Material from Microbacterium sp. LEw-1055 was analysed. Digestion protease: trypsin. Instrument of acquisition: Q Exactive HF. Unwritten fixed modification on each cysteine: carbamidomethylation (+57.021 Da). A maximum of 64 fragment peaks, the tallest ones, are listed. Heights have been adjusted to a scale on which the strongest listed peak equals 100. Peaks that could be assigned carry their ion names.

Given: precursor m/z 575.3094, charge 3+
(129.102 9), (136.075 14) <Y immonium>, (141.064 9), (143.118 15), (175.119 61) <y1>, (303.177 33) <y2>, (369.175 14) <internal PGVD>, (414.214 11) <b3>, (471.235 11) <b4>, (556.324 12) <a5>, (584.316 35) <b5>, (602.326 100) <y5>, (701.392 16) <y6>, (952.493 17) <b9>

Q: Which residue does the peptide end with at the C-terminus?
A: Arginine, symbol R.

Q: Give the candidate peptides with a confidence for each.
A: YLHGLPGVDAVGLEQR
Confidence in the match: high
Could also be: none close

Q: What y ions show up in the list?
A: y1, y2, y5 and y6.